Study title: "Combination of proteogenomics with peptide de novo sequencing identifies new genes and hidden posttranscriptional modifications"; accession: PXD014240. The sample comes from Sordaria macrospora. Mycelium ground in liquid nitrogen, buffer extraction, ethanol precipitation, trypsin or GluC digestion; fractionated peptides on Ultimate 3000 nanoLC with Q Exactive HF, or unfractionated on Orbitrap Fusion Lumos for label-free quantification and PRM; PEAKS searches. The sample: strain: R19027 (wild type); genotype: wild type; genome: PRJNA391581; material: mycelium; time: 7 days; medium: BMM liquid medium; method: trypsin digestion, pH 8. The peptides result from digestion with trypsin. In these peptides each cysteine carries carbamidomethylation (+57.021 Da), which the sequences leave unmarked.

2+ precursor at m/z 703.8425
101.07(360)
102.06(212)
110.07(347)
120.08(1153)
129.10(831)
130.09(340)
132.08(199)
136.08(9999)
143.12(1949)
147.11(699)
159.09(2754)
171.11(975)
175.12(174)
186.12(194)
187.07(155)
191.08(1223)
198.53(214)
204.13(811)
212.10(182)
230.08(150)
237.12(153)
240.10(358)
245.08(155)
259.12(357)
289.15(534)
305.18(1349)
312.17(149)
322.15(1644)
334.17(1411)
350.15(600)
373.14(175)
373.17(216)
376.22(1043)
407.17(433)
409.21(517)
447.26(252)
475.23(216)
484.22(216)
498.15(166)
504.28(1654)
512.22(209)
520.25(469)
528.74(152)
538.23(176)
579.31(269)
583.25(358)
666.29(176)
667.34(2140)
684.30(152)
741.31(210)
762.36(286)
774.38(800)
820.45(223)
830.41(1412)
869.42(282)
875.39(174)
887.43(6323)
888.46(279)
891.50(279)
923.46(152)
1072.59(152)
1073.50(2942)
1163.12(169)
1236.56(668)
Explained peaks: y1 = 147.11; y2 = 204.13; y3 = 305.18; y4 = 376.22; y5 = 447.26; y6 = 504.28; y7 = 667.34; y8 = 830.41; y9 = 887.43; y10 = 1073.50; y11 = 1236.56; b2 = 171.11; b3 = 334.17; b4 = 520.25; y1-H2O = 129.10; y1-NH3 = 130.09; y2-H2O = 186.12; y9-H2O = 869.42; y10-NH3 2+ = 528.74; a2 = 143.12; int(YW-CO) = 322.15; int(YW) = 350.15; int(YWG) = 407.17; Y immonium = 136.08; W immonium = 159.09
Proposed sequence: GLYWGYYGAATGK [99%]
Mods: none
Chemical formula: C68H91N15O18
Mass error: +2.7 ppm
Explained intensity: 78%
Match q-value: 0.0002
Residues the ladder does not order: G1-L2